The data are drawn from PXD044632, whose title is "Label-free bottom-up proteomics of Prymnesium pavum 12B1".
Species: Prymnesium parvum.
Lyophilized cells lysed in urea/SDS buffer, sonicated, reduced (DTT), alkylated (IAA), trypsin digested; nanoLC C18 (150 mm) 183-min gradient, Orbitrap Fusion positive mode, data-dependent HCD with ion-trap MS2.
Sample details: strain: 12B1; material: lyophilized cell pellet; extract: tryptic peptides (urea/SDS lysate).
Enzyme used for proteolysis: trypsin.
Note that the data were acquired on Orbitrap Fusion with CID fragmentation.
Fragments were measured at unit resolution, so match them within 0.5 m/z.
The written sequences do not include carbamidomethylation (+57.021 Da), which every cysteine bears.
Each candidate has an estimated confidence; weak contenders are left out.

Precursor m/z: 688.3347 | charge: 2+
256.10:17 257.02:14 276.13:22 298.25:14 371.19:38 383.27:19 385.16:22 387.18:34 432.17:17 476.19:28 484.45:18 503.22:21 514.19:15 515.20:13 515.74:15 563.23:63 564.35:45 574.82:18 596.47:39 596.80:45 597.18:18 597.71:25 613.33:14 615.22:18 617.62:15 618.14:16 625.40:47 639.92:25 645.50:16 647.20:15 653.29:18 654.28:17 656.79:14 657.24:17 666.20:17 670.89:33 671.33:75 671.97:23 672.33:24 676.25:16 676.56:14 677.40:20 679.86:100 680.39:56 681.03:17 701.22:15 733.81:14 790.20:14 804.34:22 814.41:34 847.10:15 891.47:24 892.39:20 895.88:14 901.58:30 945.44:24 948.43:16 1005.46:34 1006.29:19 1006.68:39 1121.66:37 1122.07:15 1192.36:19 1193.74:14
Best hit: ALADGGSQLSAEEK (confidence 99%)
Mods: none
Elemental formula: C56H94N16O24
Calculated monoisotopic mass: 1374.6627 Da
Precursor error: -5.7 ppm
Cleavages seen: 10 of 13
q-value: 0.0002
Source protein: UBA domain-containing protein (AB1Y20_004553, A0AB34IX26)
Position in protein: 196-209
Observed mass: 1374.655 Da
Order taken from the database: A1-L2, A11-E12, E13-K14
Peak annotations: y2 (276.13), y4 (476.19), y5 (563.23), y6 (676.25), y7 (804.34), y8 (891.47), y9 (948.43), y10 (1005.46), y10(2+) (503.22), y12(2+) (596.47), b3 (256.10), b4 (371.19), y3-H2O (387.18), y10+i (1006.29)